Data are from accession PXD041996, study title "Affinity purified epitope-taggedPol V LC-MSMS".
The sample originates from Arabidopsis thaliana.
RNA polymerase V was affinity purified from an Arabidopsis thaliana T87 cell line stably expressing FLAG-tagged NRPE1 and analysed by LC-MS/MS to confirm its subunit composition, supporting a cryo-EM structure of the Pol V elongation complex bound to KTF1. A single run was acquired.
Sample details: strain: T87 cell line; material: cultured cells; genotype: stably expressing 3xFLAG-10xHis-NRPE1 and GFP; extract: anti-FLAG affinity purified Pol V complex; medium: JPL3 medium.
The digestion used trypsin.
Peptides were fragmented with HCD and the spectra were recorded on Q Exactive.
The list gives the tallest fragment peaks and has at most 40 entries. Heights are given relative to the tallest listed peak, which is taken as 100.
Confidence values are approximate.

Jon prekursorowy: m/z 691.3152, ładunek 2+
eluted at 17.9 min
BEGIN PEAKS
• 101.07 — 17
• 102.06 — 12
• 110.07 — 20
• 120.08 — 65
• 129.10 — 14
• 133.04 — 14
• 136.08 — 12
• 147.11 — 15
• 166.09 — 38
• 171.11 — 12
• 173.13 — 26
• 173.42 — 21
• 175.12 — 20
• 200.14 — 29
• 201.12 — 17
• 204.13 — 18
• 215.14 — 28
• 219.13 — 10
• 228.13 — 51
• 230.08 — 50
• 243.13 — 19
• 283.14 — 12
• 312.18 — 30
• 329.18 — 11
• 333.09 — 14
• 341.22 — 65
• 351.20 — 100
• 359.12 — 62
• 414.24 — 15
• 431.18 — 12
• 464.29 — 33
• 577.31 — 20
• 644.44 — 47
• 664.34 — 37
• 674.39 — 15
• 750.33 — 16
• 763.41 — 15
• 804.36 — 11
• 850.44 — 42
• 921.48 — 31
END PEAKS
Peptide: DGC[Carbamidomethyl]QASVSPFTGR, 0.99
Mods: carbamidomethylation on C3; Error: +4.8 ppm; Intensity explained: 25%; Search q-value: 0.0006; Residues whose order the peaks leave open: D1-C3, P9-G12
Fragment matches: 120.08 = Imm-F; 850.44 = y_8; 664.34 = y_6; 921.48 = y_9; 175.12 = y_1; 577.31 = y_5; 101.07 = Imm-Q; 763.41 = y_7; 133.04 = Imm-C(cam); 333.09 = b_3